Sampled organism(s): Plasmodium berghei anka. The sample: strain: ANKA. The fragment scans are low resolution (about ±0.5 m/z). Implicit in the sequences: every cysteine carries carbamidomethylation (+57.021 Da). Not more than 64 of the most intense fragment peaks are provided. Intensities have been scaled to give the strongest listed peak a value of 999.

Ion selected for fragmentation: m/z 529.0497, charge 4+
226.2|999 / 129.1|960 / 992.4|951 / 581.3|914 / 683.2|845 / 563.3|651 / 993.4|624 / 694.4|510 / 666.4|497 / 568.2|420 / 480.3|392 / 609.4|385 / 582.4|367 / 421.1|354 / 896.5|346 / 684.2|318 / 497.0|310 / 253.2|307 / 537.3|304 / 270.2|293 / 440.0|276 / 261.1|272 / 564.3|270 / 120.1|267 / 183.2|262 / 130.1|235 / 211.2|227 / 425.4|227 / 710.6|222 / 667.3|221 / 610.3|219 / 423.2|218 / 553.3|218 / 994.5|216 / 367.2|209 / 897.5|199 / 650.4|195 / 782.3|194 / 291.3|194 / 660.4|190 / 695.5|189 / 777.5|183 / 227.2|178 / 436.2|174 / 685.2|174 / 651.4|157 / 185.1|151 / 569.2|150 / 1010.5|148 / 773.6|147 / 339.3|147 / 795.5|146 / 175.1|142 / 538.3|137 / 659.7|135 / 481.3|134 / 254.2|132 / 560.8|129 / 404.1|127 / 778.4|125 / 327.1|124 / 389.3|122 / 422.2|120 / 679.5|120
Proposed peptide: LRPLTLTTPKPLVDFCNK (confidence 0.99)
Elemental formula: C96H161N25O26S
Calculated mass: 2112.1765 Da
Mass error: -3.2 ppm
Explained intensity: 67%
Bonds covered: 14 of 17
Measured neutral mass: 2112.170 Da
Peaks accounted for: imm(F) 120.1 | y1-H2O 129.1 | y3^2 211.2 | y2 261.1 | b2 270.2 | b5^2 291.3 | b3 367.2 | y3-NH3 404.1 | y3 421.1 | y3 isotope 422.2 | b4 480.3 | b4 isotope 481.3 | y8^2 or b9^2 497.0 | a5 553.3 | y9^2 560.8 | b5-H2O 563.3 | y4 568.2 | y4 isotope 569.2 | b5 581.3 | b5 isotope 582.4 | y10^2 609.4 | y11^2 659.7 | b12^2 666.4 | y5 683.2 | y5 isotope 684.2 | b6 694.4 | b6 isotope 695.5 | y12^2 710.6 | b14^2 773.6 | b7-H2O 777.5 | y6 782.3 | b7 795.5 | b8 896.5 | b8 isotope 897.5 | y8 992.4 | y8 isotope 993.4